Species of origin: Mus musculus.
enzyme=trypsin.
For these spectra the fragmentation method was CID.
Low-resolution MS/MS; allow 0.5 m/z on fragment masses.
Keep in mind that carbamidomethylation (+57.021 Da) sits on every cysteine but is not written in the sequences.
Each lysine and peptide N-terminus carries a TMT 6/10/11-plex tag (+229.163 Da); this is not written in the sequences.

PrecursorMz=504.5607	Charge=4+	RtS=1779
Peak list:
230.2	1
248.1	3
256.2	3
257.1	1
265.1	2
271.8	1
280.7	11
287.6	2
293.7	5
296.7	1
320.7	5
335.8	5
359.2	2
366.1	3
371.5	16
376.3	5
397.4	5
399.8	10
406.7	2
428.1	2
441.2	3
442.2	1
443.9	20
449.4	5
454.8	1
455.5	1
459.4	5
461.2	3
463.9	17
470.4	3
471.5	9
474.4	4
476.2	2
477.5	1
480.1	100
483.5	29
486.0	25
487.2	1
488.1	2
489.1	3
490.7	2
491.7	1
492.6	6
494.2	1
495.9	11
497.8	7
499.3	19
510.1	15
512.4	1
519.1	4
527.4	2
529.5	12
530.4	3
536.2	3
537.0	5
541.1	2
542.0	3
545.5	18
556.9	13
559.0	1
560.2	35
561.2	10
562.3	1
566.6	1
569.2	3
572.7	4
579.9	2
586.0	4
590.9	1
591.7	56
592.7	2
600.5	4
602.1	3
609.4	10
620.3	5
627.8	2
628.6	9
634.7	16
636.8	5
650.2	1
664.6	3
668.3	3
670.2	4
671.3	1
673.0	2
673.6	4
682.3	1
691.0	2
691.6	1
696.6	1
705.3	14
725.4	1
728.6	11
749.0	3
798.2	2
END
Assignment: IQAQQQATKPSK
Match probability: 0.99
Lower-ranked matches: none found
Formula: C80[13C]12H158N21[15N]3O25; Calculated monoisotopic mass: 2014.2144 Da; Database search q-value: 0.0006; Protein: SRC kinase signaling inhibitor 1 (Srcin1, Q9QWI6); Protein positions: 1201-1212; Protein's organism: Mus musculus; Order taken from the database: I1-Q2, A3-Q5, T8-K9, P10-S11
Labelled peaks:
280.7  y(3)++
376.3  y(1)
463.9  b(6)++
471.5  b(2)
499.3  b(7)++
545.5  y(6)++
560.2  y(3)
561.2  y(3) 13C
609.4  y(7)++
728.6  b(9)++ or y(9)-H2O++